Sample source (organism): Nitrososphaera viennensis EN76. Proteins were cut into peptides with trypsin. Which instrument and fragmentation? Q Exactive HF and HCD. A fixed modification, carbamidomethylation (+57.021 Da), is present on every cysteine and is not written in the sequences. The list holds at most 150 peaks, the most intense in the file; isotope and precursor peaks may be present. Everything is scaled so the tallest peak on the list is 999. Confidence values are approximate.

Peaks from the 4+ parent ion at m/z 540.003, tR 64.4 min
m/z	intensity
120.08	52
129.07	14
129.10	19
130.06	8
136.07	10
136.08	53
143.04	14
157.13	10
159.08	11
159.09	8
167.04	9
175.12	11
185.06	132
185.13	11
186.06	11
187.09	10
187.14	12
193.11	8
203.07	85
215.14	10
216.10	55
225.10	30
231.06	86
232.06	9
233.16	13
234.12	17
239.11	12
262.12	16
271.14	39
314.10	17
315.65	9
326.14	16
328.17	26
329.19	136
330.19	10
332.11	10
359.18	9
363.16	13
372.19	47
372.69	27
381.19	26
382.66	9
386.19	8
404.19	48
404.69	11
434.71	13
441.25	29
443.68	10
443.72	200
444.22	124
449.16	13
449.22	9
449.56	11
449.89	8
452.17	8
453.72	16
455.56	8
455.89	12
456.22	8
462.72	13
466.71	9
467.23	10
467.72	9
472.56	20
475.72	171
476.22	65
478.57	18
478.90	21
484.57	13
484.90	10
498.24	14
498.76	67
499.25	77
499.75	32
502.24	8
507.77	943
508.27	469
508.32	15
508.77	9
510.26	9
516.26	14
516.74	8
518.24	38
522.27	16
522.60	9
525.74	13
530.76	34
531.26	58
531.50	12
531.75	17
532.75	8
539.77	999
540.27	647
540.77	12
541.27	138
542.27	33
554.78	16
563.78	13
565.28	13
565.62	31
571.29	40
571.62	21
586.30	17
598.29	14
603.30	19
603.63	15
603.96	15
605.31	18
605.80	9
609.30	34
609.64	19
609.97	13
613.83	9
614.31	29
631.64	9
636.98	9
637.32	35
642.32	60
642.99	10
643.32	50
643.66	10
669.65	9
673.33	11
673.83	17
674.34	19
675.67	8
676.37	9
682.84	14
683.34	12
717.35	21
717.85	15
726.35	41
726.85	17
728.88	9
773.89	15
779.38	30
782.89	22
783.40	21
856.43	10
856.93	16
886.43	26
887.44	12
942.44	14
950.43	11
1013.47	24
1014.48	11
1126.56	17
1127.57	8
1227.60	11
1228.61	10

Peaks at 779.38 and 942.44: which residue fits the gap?
The gap is 163.06, which matches tyrosine (Y), residue mass 163.06.

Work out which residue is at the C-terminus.
It is arginine (R).

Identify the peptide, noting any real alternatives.
  DDTNFLSHTLAYHTPDGPR [0.99]

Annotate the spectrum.
120.08 = immonium F, 136.08 = immonium Y, 175.12 = y1, 203.07 = a2, 231.06 = b2, 232.06 = b2 M+1, 271.14 = y5²⁺, 314.10 = b3-H2O, 326.14 = int SHT, 329.19 = y3, 330.19 = y3 M+1, 332.11 = b3, 363.16 = int TNF, 381.19 = y7-H2O²⁺, 455.56 = y12³⁺, 455.89 = y12³⁺ M+1, 462.72 = y8-H2O²⁺, 484.57 = y13³⁺, 484.90 = y13³⁺ M+1, 498.24 = y9-H2O²⁺, 522.27 = y14³⁺, 522.60 = y14³⁺ M+1, 554.78 = y10-H2O²⁺, 563.78 = y10²⁺, 571.29 = y15³⁺, 571.62 = y15³⁺ M+1, 605.31 = y11-H2O²⁺, 605.80 = y11-H2O²⁺ M+1, 609.30 = y16³⁺, 609.64 = y16³⁺ M+1, 609.97 = y16³⁺ M+2, 614.31 = y11²⁺, 642.32 = y6, 642.99 = y17³⁺, 643.32 = y6 M+1, 673.83 = y12-H2O²⁺, 674.34 = y12-H2O²⁺ M+1, 682.84 = y12²⁺, 683.34 = y12²⁺ M+1, 717.35 = y13-H2O²⁺, 717.85 = y13-H2O²⁺ M+1, 726.35 = y13²⁺, 726.85 = y13²⁺ M+1, 773.89 = y14-H2O²⁺, 779.38 = y7, 782.89 = y14²⁺, 783.40 = y14²⁺ M+1, 856.43 = y15²⁺, 856.93 = y15²⁺ M+1, 942.44 = y8, 1013.47 = y9, 1014.48 = y9 M+1, 1126.56 = y10, 1127.57 = y10 M+1, 1227.60 = y11, 1228.61 = y11 M+1

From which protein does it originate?
succinate dehydrogenase (sdhA, A0A060HMQ1), residues 534 to 552.

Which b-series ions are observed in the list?
b2 and b3.

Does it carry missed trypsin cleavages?
No, none.